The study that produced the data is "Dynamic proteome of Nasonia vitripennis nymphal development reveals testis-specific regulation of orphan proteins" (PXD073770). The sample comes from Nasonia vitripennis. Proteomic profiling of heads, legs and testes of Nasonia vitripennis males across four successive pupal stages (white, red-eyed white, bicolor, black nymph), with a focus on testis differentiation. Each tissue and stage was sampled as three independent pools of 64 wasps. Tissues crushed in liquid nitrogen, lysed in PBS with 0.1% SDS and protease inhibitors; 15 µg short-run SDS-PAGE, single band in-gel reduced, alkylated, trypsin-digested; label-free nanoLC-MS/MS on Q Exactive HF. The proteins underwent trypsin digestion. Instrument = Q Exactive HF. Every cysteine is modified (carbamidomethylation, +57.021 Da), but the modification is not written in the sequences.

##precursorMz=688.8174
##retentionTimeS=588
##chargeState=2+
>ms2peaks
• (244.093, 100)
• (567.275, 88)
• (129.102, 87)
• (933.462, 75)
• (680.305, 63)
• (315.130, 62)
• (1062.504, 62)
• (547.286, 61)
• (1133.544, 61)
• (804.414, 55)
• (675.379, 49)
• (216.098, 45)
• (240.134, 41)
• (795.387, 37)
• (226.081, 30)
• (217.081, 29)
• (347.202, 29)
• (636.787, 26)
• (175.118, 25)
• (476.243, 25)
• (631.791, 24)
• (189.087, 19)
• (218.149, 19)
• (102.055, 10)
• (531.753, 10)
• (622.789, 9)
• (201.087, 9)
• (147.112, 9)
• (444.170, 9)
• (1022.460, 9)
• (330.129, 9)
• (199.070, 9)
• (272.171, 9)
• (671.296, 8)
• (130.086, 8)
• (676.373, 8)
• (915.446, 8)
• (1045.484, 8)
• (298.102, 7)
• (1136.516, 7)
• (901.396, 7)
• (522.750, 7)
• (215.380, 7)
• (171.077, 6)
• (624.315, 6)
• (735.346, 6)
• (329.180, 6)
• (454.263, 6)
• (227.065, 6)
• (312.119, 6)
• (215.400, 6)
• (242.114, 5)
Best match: NEAEEEKAETAR
Match confidence: 0.99
Modified residues: none | Formula: C54H89N17O25 | Error: -0.9 ppm | Intensity explained: 72% | Cleavages seen: 10 of 11 | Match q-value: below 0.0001 | From protein: T-complex protein 1 subunit beta (A0A7M7LNN9) | Taxon: Nasonia vitripennis | Observed mass: 1375.620 Da | Order not shown by the fragments: T10-A11
Fragment assignments: 175.12 (y1), 347.20 (y3), 476.24 (y4), 547.29 (y5), 675.38 (y6), 804.41 (y7), 933.46 (y8), 1062.50 (y9), 531.75 (y9 2+), 1133.54 (y10), 567.28 (y10 2+), 631.79 (y11 2+), 244.09 (b2), 315.13 (b3), 444.17 (b4), 901.40 (b8), 915.45 (y8-H2O), 1045.48 (y9-NH3), 522.75 (y9-H2O 2+), 622.79 (y11-H2O 2+), 226.08 (b2-H2O), 227.07 (b2-NH3), 298.10 (b3-NH3), 216.10 (a2), 680.31 (prec-NH3 2+), 201.09 (internal EA), 312.12 (internal EAE-H2O), 329.18 (internal EKA), 330.13 (internal EAE), 102.06 (immonium E)